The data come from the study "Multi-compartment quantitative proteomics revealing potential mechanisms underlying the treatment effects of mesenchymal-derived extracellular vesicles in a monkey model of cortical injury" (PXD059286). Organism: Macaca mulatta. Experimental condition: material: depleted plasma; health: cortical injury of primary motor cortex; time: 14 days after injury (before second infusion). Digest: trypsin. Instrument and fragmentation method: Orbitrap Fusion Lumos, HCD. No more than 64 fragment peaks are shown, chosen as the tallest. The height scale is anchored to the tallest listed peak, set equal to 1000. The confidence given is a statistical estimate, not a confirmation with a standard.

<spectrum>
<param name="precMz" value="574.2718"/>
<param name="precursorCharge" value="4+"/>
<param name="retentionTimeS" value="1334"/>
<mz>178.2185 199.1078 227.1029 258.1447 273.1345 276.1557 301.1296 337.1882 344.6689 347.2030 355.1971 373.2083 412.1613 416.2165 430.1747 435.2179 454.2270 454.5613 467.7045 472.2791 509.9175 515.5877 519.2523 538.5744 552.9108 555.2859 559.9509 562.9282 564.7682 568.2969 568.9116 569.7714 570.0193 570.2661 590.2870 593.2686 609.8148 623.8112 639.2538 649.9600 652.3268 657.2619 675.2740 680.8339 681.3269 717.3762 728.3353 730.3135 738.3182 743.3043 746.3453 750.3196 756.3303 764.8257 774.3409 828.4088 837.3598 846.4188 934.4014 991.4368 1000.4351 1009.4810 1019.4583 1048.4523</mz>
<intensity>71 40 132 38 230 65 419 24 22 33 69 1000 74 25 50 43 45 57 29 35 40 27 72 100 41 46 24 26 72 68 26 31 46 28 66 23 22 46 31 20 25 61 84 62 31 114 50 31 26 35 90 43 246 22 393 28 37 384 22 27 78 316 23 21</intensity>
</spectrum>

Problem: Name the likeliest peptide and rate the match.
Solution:
#1 RTC[+57.0215]NRPVPQHGGPSC[+57.0215]AGDATR [0.99]

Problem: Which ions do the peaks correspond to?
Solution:
746.3453 y15-H2O 2+
519.2523 y5
590.2870 y6
680.8339 b12 2+
454.5613 b12 3+ M+1
623.8112 b10 2+
555.2859 b9 2+
570.0193 prec-NH3 4+
454.2270 b12 3+
750.3196 y7
435.2179 b11 3+
837.3598 y8
347.2030 y3
569.7714 prec-H2O 4+
467.7045 y9 2+
570.2661 prec-NH3 4+ M+1
515.5877 b14 3+
991.4368 y10
416.2165 b10 3+
652.3268 b11 2+
593.2686 y12 2+
344.6689 b5 2+
934.4014 y9
1048.4523 y11
649.9600 b18 3+
Likely co-fragmented peptide: HYEGSTVPEK, 2+, precursor 573.78. Ions: y2 276.1557, b2 301.1296, y3 373.2083, b3 430.1747, y4 472.2791, b6 675.2740, y7 717.3762, b7 774.3409, y8 846.4188, b9 1000.4351, y9 1009.4810